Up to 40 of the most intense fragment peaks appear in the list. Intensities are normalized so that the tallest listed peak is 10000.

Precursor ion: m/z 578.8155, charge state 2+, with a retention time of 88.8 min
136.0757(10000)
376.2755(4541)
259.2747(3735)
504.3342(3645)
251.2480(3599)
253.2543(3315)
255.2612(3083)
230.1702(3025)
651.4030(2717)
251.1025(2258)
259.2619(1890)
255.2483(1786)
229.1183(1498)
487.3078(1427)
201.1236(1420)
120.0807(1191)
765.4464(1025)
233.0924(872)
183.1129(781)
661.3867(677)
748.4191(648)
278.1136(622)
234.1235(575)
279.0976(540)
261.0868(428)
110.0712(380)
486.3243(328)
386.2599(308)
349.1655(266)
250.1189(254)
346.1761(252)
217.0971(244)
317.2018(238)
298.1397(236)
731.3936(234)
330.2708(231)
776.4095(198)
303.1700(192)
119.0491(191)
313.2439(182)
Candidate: LDYNFQK(tmt) (0.99)
Modified residues: a TMT 6/10/11-plex tag on K7 | Calculated mass: 1155.6127 Da | Matched intensity: 60% | Bonds covered: 5 of 6 | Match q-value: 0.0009 | Protein match: Vitellogenin domain-containing protein (MGAL_10B068583, A0A8B6DJL7) | Protein's organism: Mytilus galloprovincialis | Neutral mass: 1155.616 Da | Stretches of unproven order: L1-D2
What each peak is: 120.0807 imm. F, 136.0757 imm. Y, 201.1236 a2, 229.1183 b2, 230.1702 whole tag, 250.1189 internal YN-CO, 251.1025 internal DY-CO, 278.1136 internal YN, 279.0976 internal DY, 376.2755 y1, 486.3243 y2-H2O, 487.3078 y2-NH3, 504.3342 y2, 651.4030 y3, 748.4191 y4-NH3, 765.4464 y4

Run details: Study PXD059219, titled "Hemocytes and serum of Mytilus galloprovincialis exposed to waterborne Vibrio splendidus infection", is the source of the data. The origin of the sample is Mytilus galloprovincialis. Protein cleavage by trypsin. For these measurements the instrument was LTQ Orbitrap Elite.